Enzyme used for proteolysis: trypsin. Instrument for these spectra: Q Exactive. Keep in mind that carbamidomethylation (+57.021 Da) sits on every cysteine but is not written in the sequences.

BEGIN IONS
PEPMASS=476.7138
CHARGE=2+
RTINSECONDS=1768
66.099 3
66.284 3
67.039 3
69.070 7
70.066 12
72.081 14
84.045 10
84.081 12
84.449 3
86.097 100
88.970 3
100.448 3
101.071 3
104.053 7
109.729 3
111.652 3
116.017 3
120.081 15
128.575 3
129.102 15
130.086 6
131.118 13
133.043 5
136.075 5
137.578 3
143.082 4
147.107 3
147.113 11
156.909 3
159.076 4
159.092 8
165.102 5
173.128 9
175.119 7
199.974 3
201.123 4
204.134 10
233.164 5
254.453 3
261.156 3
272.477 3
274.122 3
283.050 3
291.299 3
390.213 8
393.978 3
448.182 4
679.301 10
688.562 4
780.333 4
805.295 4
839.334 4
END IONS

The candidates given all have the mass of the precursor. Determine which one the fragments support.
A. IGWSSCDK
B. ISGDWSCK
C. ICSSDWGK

(C)
Compare the matched b and y ions: 2 for A, 3 for B and 7 for C.

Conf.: 99%
Fragment assignments:
mz,ion
147.11,y1
204.13,y2
390.21,y3
679.30,y6
839.33,y7
274.12,b2
448.18,b4
129.10,y1-H2O
130.09,y1-NH3
84.08,immonium K-NH3
86.10,immonium L/I
133.04,immonium C(cam)
159.09,immonium W